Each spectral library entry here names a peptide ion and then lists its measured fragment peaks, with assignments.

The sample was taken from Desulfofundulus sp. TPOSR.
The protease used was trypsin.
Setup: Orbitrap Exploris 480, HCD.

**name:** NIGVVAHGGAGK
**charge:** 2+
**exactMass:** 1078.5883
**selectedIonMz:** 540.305
110.072 / 173 H immonium;
114.092 / 142;
129.103 / 386 y1-H2O;
141.103 / 378;
147.113 / 175 y1;
155.118 / 700;
183.113 / 852;
200.140 / 9214 a2;
204.135 / 235 y2;
211.109 / 142 b2-NH3;
228.135 / 3354 b2;
256.167 / 191 int(GVV);
268.130 / 204 b3-NH3;
270.182 / 176 int(IGV);
285.157 / 1808 b3;
323.148 / 110 int(AHGG);
332.194 / 197 y4;
348.694 / 359 y8(2+);
356.231 / 258 a4;
367.198 / 156 b4-NH3;
384.225 / 606 b4;
389.216 / 1213 y5;
398.234 / 169;
426.740 / 1256 y10(2+);
436.269 / 263;
464.263 / 494;
483.283 / 741;
488.274 / 608;
493.254 / 237;
501.282 / 167;
508.265 / 222;
514.269 / 116;
521.286 / 288;
522.786 / 229;
523.282 / 233;
526.275 / 1835 y6;
531.794 / 192 p-NH3(2+);
550.268 / 115;
562.276 / 127;
578.304 / 211;
579.303 / 215;
597.312 / 2423 y7;
607.299 / 121;
621.351 / 103;
649.344 / 592;
678.373 / 311;
696.381 / 3728 y8;
706.366 / 995;
724.374 / 308;
795.450 / 1118 y9;
834.464 / 629;
852.472 / 10000 y10;
862.456 / 260;
965.546 / 120;
975.539 / 427
END
How sure: confident, 99%

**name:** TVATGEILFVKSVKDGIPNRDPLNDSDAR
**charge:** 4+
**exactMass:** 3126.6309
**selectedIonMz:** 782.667
101.071 / 436;
108.504 / 237;
108.542 / 443;
108.579 / 374;
120.081 / 300 F immonium;
128.106 / 201;
129.103 / 1420;
145.097 / 269 int(AT-CO);
173.091 / 300 int(AT);
173.129 / 10000 a2;
173.147 / 202;
175.119 / 363 y1;
185.128 / 211;
201.124 / 4468 b2;
233.127 / 240;
240.136 / 453;
246.157 / 2715 y2;
258.146 / 397;
272.161 / 956 b3;
288.119 / 252 int(TGE);
300.154 / 243 int(GEI);
301.189 / 408;
329.180 / 343 int(VATG);
359.157 / 429 int(ATGE);
373.207 / 272 b4;
448.217 / 648 y4;
472.236 / 267;
671.364 / 266;
673.675 / 640;
674.004 / 1047;
685.326 / 703 y12(2+);
700.019 / 219;
715.119 / 293;
715.373 / 348;
728.375 / 384;
728.622 / 287;
732.618 / 201;
732.903 / 405;
733.378 / 353;
759.429 / 202;
760.409 / 227;
770.382 / 1979 y14(2+);
778.400 / 327 p-NH3(4+);
778.654 / 250 p-NH3(4+) 13C;
794.402 / 207;
819.440 / 792 y22(3+);
827.903 / 483 y15(2+);
828.390 / 436;
829.914 / 215;
857.136 / 744 y23(3+);
867.921 / 324;
887.418 / 1065 y8;
889.414 / 334;
891.947 / 439 y16(2+);
894.473 / 200;
900.125 / 330;
900.485 / 598;
913.818 / 248;
915.492 / 501;
919.157 / 1492 y25(3+);
919.472 / 2673;
929.961 / 286;
930.476 / 466;
941.468 / 240 y17(2+);
945.464 / 269;
952.823 / 1638 y26(3+);
953.154 / 3320 y26(3+) 13C;
958.172 / 286;
961.463 / 323;
970.510 / 568;
971.831 / 283;
976.501 / 4976 y27(3+);
976.833 / 9844 y27(3+) 13C;
979.490 / 223;
979.991 / 295;
981.851 / 307;
984.994 / 1147 y18(2+);
1001.487 / 230;
1005.513 / 202;
1010.013 / 2012;
1010.502 / 2886;
1021.059 / 449;
1044.015 / 307;
1049.055 / 953 y19(2+);
1049.542 / 1188;
1074.016 / 358;
1074.529 / 637;
1075.011 / 368;
1098.580 / 965 y20(2+);
1117.567 / 403;
1118.050 / 776;
1124.496 / 198;
1125.533 / 198;
1172.112 / 974 y21(2+);
1228.652 / 628 y22(2+);
1256.627 / 229;
1285.668 / 233;
1306.652 / 328;
1341.679 / 536;
1388.762 / 204
END
How sure: confident, 99%

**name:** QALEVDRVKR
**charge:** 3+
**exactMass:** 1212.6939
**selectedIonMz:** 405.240
101.072 / 656 a1;
102.056 / 796 E immonium;
110.072 / 1246;
114.038 / 4868;
129.103 / 4490;
130.087 / 644;
136.077 / 996;
142.033 / 4434;
147.113 / 801;
154.098 / 888;
155.083 / 1252;
157.135 / 1224;
172.110 / 727 a2;
175.120 / 3052 y1;
182.093 / 916 b2-H2O;
183.077 / 588 b2-NH3;
183.150 / 746;
209.095 / 477;
223.074 / 507;
226.120 / 1346;
279.698 / 1447 y4(2+);
303.216 / 970 y2;
337.211 / 825 y5(2+);
338.875 / 519 y8(3+);
374.213 / 712;
386.743 / 3691 y6(2+);
393.552 / 1281;
393.893 / 765;
399.173 / 294;
399.236 / 10000 p-H2O(3+);
402.284 / 414 y3;
414.734 / 2367;
442.263 / 1520 y7-H2O(2+);
451.266 / 6602 y7(2+);
479.282 / 511;
485.247 / 763;
489.286 / 854;
499.301 / 707 y8-NH3(2+);
502.271 / 429;
507.809 / 6294 y8(2+);
511.293 / 693 b9-H2O(2+);
512.263 / 653;
527.286 / 511;
531.253 / 442;
536.297 / 1417;
536.789 / 525;
543.333 / 2404 y9(2+);
550.792 / 1136;
598.333 / 889;
618.324 / 1470;
625.345 / 1055;
656.394 / 407 y5-NH3;
711.402 / 541;
731.399 / 700;
772.890 / 477;
828.462 / 4702;
1147.556 / 472
END
How sure: confident, 99%